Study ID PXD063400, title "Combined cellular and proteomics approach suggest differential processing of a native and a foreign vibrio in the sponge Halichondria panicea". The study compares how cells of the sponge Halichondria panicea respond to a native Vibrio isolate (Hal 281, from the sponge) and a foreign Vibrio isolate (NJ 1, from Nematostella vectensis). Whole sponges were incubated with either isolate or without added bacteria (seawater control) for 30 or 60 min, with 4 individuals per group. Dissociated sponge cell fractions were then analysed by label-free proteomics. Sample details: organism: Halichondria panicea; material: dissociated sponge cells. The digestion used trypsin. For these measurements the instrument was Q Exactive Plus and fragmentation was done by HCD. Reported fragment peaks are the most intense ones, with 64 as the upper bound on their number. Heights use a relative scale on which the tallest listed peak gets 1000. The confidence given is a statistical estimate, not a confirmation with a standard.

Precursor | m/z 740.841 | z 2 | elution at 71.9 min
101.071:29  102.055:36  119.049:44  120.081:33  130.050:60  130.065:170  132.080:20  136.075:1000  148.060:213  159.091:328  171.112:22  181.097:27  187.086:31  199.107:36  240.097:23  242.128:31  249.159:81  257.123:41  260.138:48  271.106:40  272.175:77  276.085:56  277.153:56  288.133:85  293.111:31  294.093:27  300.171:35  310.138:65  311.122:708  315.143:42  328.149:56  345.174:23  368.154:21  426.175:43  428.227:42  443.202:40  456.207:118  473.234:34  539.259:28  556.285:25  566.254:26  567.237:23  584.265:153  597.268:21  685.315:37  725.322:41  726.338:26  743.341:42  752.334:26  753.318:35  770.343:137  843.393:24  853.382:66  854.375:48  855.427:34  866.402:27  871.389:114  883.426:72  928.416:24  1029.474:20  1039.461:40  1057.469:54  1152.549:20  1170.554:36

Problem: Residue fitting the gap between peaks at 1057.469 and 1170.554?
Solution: Between the peaks lies a gap of 113.085, matching leucine or isoleucine (L/I), for which the residue mass is 113.084.

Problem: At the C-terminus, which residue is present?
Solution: E, glutamate.

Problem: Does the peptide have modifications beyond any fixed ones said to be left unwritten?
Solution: No, none to report.

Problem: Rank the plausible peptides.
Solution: WTPTEQQWIYE
Match confidence: confident

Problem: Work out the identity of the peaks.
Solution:
- immonium Q, 101.071
- immonium E, 102.055
- y1-18, 130.050
- immonium Y, 136.075
- y1, 148.060
- immonium W, 159.091
- int TP-28, 171.112
- int TP-18, 181.097
- int TP, 199.107
- int IY-28, 249.159
- int QQ, 257.123
- a2, 260.138
- int WI-28, 272.175
- int IY, 277.153
- b2, 288.133
- y2-18, 293.111
- int WI, 300.171
- int PTE-18, 310.138
- y2, 311.122
- int QW, 315.143
- int PTE, 328.149
- int QWI, 428.227
- int QQW, 443.202
- int PTEQ, 456.207
- int QQWI, 556.285
- int PTEQQ, 584.265
- b5-18, 597.268
- b6-18, 725.322
- int PTEQQW, 770.343
- a7, 843.393
- b7-18, 853.382
- y6, 866.402
- b7, 871.389
- a8, 1029.474
- b8-18, 1039.461
- b8, 1057.469
- b9-18, 1152.549
- b9, 1170.554